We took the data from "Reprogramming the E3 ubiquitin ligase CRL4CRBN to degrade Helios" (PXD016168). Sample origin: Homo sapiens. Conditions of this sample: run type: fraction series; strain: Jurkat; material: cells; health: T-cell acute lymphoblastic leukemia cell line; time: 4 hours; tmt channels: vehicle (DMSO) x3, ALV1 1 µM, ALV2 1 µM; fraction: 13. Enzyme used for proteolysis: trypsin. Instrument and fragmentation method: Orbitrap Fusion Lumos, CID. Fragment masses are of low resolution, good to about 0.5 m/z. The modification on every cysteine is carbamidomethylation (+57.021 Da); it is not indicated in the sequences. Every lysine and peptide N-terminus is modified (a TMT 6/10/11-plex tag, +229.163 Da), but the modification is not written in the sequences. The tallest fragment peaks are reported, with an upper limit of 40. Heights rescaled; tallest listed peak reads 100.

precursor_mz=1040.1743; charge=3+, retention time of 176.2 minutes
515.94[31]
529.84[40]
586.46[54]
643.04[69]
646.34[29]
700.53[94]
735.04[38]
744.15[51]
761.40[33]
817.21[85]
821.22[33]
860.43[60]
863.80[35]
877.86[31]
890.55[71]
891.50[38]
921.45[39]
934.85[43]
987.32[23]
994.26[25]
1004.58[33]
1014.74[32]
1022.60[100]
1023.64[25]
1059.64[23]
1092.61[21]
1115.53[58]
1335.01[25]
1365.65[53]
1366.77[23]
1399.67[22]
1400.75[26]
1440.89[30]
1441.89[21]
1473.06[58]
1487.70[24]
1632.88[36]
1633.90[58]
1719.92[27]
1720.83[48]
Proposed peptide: SLTTECHLLDSPGLNCSNPFTQLER (confidence 99%)
Modifications: only the fixed ones | Chemical formula: C129[13C]4H213N36[15N]O45S2 | Calculated monoisotopic mass: 3117.5062 Da | Mass error: -1.7 ppm | Share of listed intensity explained: 64% | Protein: Disks large-associated protein 5 (DLGAP5, Q15398) | Position in protein: 796-820 | Order taken from the database: S1-T3, T4-E5, P12-G13, N15-C16, P19-F20, T21-E24
Marked peaks:
515.94[31] none
529.84[40] b7++
586.46[54] b8++
643.04[69] b9++
646.34[29] y5
700.53[94] b10++
735.04[38] none
744.15[51] b11++
761.40[33] b5
817.21[85] y14++
821.22[33] b13++
860.43[60] y15++
863.80[35] y22+++
877.86[31] b14++
890.55[71] y7
891.50[38] y7 iso1
921.45[39] b6
934.85[43] b15++ or y24+++
987.32[23] none
994.26[25] none
1004.58[33] y8
1014.74[32] b16++
1022.60[100] none
1023.64[25] none
1059.64[23] none
1092.61[21] none
1115.53[58] none
1335.01[25] none
1365.65[53] y11
1366.77[23] y11 iso1
1399.67[22] none
1400.75[26] none
1440.89[30] none
1441.89[21] none
1473.06[58] b24++
1487.70[24] none
1632.88[36] y14
1633.90[58] none
1719.92[27] y15
1720.83[48] none